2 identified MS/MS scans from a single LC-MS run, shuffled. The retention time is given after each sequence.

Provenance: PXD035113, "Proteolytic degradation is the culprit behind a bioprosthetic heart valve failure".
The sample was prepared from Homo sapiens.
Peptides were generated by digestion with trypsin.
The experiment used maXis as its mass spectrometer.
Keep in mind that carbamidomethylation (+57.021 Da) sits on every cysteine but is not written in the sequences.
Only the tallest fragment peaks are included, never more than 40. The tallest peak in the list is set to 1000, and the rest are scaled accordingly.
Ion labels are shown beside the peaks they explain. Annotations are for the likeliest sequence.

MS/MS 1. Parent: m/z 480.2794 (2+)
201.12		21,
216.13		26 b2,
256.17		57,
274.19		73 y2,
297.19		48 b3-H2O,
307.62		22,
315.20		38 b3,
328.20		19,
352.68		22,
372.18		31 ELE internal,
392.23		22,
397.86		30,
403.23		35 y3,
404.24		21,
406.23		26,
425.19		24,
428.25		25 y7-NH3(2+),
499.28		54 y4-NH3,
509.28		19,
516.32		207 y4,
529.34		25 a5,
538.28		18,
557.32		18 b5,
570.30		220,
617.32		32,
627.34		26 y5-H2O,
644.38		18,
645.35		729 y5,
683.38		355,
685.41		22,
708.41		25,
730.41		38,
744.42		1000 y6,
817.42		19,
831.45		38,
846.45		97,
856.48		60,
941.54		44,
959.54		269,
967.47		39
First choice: SKVELEVR
Conf.: secure, 99%
Retention time: 10.7 min

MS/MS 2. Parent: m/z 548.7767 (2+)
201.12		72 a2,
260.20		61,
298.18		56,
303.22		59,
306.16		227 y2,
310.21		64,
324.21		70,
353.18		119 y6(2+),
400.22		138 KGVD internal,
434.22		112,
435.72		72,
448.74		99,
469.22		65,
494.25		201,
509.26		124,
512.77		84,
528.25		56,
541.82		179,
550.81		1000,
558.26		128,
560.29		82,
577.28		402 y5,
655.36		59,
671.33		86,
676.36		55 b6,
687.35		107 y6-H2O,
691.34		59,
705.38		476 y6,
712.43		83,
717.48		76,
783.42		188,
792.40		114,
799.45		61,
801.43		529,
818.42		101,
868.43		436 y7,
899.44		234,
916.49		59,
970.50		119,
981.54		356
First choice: DIYKGVDMR
Conf.: secure, 99%
Retention time: 14.3 min